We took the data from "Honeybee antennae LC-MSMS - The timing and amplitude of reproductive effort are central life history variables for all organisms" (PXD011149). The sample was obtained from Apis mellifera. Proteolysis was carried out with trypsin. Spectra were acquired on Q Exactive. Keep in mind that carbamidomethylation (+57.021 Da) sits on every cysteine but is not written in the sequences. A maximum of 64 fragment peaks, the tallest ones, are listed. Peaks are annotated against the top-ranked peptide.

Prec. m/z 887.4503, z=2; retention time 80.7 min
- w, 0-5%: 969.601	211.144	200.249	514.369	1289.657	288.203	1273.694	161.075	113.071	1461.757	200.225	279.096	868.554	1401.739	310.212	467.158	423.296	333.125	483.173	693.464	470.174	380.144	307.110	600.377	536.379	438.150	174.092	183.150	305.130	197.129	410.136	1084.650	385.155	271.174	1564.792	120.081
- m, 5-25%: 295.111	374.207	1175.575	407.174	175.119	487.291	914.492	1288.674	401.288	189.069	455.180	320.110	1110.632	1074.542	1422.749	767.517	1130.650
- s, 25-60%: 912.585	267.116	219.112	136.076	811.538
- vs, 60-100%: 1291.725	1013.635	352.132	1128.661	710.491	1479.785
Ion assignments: 175.12 (y1); 288.20 (y2); 401.29 (y3); 514.37 (y4); 710.49 (y6); 811.54 (y7); 912.59 (y8); 1013.64 (y9); 1128.66 (y10); 1291.73 (y11); 1479.79 (y13); 295.11 (b2); 352.13 (b3); 483.17 (b4); 271.17 (y2-17); 693.46 (y6-17); 267.12 (a2); 455.18 (a4); 161.08 (internal-MG-28); 189.07 (internal-MG); 197.13 (internal-PV); 279.10 (internal-YD); 310.21 (internal-PVL); 320.11 (internal-MGM); 380.14 (internal-YDT); 410.14 (internal-MYD); 423.30 (internal-PVLL); 467.16 (internal-GMYD); 536.38 (internal-PVLLI); 136.08 (imm. Y)
Top candidate: YMGMYDTTTPVLLIR
Confidence in the match: 99%
Modifications: none; Monoisotopic mass: 1772.8841 Da; Intensity explained: 77%; Cleavages seen: 12 of 14; Organism: Apis mellifera